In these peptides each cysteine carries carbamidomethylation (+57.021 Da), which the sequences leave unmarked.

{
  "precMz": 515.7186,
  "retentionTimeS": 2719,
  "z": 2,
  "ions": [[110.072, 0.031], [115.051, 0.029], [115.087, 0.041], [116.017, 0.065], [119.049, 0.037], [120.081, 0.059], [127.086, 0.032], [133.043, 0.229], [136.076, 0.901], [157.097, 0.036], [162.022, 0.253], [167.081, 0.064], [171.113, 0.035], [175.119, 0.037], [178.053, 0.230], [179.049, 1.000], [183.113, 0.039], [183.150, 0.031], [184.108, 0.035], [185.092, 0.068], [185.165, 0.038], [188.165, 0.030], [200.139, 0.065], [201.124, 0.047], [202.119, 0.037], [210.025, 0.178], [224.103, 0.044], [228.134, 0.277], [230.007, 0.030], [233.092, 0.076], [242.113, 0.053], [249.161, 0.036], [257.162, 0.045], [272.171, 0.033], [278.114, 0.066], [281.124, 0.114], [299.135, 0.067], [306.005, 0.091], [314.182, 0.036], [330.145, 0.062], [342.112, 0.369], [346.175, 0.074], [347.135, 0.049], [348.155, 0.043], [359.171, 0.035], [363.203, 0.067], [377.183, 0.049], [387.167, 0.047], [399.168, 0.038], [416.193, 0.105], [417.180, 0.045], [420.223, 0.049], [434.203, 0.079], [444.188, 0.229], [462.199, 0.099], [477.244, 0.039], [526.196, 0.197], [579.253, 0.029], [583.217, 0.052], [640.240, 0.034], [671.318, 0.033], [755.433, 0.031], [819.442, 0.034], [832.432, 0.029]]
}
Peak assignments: 115.051 b2, 133.043 imm. C(cam), 136.076 imm. Y, 157.097 internal-PS-28, 167.081 internal-PS-18, 171.113 internal-GL, 179.049 y1, 185.092 internal-PS, 200.139 a3, 224.103 internal-GPS-18, 228.134 b3, 242.113 internal-GPS, 278.114 internal-YGG, 299.135 internal-GGPS, 330.145 internal-PSY-18, 342.112 y2, 348.155 internal-PSY, 526.196 y4, 583.217 y5, 640.240 y6, 671.318 b8-18
Rank 1: GGLYGGPSYC (99%)
Molecular formula: C45H63N11O15S
Intensity explained: 57%
Cleavages seen: 7 of 9
Neutral mass: 1029.423 Da
Specificity: one end was not made by the enzyme
Order taken from the database: P7-S8

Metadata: Proteolysis: trypsin. Instrument used: Q Exactive. Fragmentation used: HCD.